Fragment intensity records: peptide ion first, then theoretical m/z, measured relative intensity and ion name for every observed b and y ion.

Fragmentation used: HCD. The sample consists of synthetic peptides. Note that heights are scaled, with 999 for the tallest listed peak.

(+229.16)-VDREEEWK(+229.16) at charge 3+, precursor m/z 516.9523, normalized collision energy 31
300.69, int 240 <b3++>
329.24, int 50 <b1>
365.21, int 110 <b4++>
376.28, int 999 <y1>
429.73, int 280 <b5++>
444.27, int 250 <b2>
494.25, int 410 <b6++>
553.30, int 430 <y6++>
562.36, int 759 <y2>
587.29, int 90 <b7++>
610.81, int 90 <y7++>
691.40, int 400 <y3>
820.44, int 80 <y4>
949.48, int 90 <y5>

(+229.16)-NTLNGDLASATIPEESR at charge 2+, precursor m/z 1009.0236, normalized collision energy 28
175.12, int 120 <y1>
262.15, int 410 <y2>
344.21, int 250 <b1>
391.19, int 210 <y3>
445.26, int 230 <b2>
520.24, int 20 <y4>
558.34, int 290 <b3>
617.29, int 999 <y5>
672.39, int 190 <b4>
729.41, int 60 <b5>
730.37, int 110 <y6>
831.42, int 110 <y7>
844.44, int 759 <b6>
902.46, int 90 <y8>
957.52, int 180 <b7>
989.49, int 210 <y9>
1028.56, int 210 <b8>
1060.53, int 150 <y10>
1115.59, int 80 <b9>
1173.61, int 519 <y11>
1186.63, int 90 <b10>
1287.67, int 160 <b11>
1288.64, int 100 <y12>
1345.66, int 130 <y13>
1400.76, int 360 <b12>
1459.70, int 150 <y14>
1572.79, int 60 <y15>
1626.85, int 30 <b14>
1673.83, int 50 <y16>
1755.90, int 50 <b15>

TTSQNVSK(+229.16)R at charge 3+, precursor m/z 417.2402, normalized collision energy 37
175.12, int 80 <y1>
203.10, int 110 <b2>
266.69, int 20 <y2++>
310.21, int 90 <y3++>
359.74, int 110 <y4++>
416.76, int 230 <y5++>
480.79, int 220 <y6++>
524.31, int 999 <y7++>
574.83, int 220 <y8++>
619.41, int 50 <y3>
718.48, int 30 <y4>
832.52, int 70 <y5>

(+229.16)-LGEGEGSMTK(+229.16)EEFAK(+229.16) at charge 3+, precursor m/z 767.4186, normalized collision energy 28
343.25, int 539 <b1>
376.28, int 999 <y1>
400.28, int 290 <b2>
447.31, int 390 <y2>
529.32, int 450 <b3>
586.34, int 140 <b4>
594.38, int 500 <y3>
605.37, int 150 <y6++>
655.89, int 290 <y7++>
715.38, int 440 <b5>
721.41, int 220 <y8++>
723.42, int 410 <y4>
724.89, int 230 <b10++>
764.93, int 130 <y9++>
772.40, int 160 <b6>
789.42, int 330 <b11++>
793.44, int 460 <y10++>
852.47, int 390 <y5>
853.94, int 559 <b12++>
857.96, int 90 <y11++>
859.44, int 230 <b7>
886.47, int 559 <y12++>
927.47, int 190 <b13++>
950.99, int 150 <y13++>
962.99, int 230 <b14++>
979.50, int 929 <y14++>
990.48, int 140 <b8>
1091.52, int 80 <b9>

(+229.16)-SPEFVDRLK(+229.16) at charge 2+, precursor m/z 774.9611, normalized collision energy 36
317.20, int 999 <b1>
376.28, int 294 <y1>
489.36, int 176 <y2>
503.82, int 176 <y6++>
530.78, int 176 <b7++>
543.30, int 235 <b3>
616.86, int 411 <y8++>
645.46, int 823 <y3>
690.37, int 118 <b4>
789.43, int 118 <b5>
859.56, int 59 <y5>
904.46, int 529 <b6>
1006.62, int 235 <y6>
1060.56, int 59 <b7>
1173.65, int 59 <b8>
1232.72, int 999 <y8>

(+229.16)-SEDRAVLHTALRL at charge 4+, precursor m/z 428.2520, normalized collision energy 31
132.10, int 30 <y1>
287.19, int 10 <y5++>
288.20, int 50 <y2>
317.20, int 40 <b1>
355.72, int 50 <y6++>
359.19, int 60 <b4++>
379.88, int 80 <b8+++>
383.91, int 20 <y10+++>
394.71, int 50 <b5++>
401.29, int 180 <y3>
412.26, int 10 <y7++>
413.56, int 50 <b9+++>
422.25, int 90 <y11+++>
444.24, int 350 <b6++>
446.24, int 200 <b2>
472.32, int 340 <y4>
474.93, int 20 <b11+++>
500.78, int 999 <b7++>
561.27, int 80 <b3>
569.31, int 220 <b8++>
573.37, int 450 <y5>
710.43, int 30 <y6>
887.48, int 20 <b6>

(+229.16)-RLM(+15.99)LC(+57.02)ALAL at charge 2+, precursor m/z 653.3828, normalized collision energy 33
132.10, int 110 <y1>
203.14, int 240 <y2>
316.22, int 20 <y3>
380.24, int 30 <b4++>
386.27, int 20 <b1>
460.26, int 140 <b5++>
495.77, int 509 <b6++>
552.32, int 999 <b7++>
587.84, int 759 <b8++>
646.39, int 30 <b3>
990.54, int 60 <b6>
1103.63, int 50 <b7>
1174.66, int 20 <b8>

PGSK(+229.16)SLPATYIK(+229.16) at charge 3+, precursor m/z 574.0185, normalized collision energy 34
155.08, int 80 <b2>
242.11, int 70 <b3>
300.19, int 470 <b4++>
326.72, int 20 <y3++>
343.71, int 210 <b5++>
376.28, int 739 <y1>
377.24, int 380 <y4++>
400.25, int 250 <b6++>
448.77, int 90 <b7++>
461.28, int 320 <y6++>
484.29, int 90 <b8++>
489.36, int 589 <y2>
534.82, int 70 <b9++>
599.37, int 100 <b4>
616.35, int 30 <b10++>
652.42, int 420 <y3>
686.40, int 170 <b5>
753.47, int 480 <y4>
783.49, int 100 <y10++>
799.49, int 420 <b6>
812.00, int 60 <y11++>
824.51, int 220 <y5>
921.56, int 999 <y6>
967.58, int 30 <b8>

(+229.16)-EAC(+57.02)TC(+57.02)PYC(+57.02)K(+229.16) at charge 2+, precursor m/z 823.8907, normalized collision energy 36
359.21, int 390 <b1>
376.28, int 390 <y1>
430.25, int 410 <b2>
536.31, int 470 <y2>
590.28, int 190 <b3>
699.37, int 140 <y3>
796.42, int 999 <y4>
851.36, int 629 <b5>
956.45, int 210 <y5>
1057.50, int 160 <y6>
1111.47, int 130 <b7>
1288.57, int 509 <y8>

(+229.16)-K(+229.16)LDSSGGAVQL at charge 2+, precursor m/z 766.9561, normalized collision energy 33
132.10, int 10 <y1>
260.16, int 130 <y2>
359.23, int 30 <y3>
495.31, int 30 <b5++>
523.82, int 40 <b6++>
552.33, int 210 <b7++>
587.43, int 30 <b1>
587.85, int 999 <b8++>
637.38, int 899 <b9++>
700.51, int 20 <b2>
701.41, int 749 <b10++>
718.37, int 10 <y8>
815.54, int 80 <b3>
902.57, int 20 <b4>
989.60, int 30 <b5>
1046.62, int 30 <b6>
1103.65, int 50 <b7>
1174.68, int 180 <b8>
1273.75, int 170 <b9>